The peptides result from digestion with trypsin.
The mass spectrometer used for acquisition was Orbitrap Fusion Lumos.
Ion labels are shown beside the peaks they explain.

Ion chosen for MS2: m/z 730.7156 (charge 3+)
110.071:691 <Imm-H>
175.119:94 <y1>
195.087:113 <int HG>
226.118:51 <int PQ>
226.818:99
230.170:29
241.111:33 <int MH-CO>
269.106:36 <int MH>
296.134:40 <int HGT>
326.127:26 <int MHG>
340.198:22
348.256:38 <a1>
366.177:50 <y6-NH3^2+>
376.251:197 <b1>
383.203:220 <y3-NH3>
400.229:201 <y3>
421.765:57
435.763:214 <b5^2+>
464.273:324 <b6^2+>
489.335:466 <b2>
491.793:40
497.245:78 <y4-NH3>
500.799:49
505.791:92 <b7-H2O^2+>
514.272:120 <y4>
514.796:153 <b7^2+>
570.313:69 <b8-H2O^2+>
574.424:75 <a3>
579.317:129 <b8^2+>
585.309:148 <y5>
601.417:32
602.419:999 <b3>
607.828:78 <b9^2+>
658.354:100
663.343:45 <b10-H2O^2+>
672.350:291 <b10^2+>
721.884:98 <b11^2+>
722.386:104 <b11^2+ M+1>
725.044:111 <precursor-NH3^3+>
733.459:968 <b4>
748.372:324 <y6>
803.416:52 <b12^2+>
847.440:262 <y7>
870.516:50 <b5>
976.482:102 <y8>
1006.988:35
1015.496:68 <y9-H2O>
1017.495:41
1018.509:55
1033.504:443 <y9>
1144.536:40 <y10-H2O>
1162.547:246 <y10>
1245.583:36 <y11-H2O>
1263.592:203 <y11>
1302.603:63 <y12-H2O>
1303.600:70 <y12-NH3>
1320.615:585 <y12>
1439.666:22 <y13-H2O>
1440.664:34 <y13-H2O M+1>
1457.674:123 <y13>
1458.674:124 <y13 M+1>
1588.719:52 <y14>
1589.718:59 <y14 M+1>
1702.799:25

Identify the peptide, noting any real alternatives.
[TMTpro]-ALLMHGTEGEVYANPQR
ID confidence: almost certain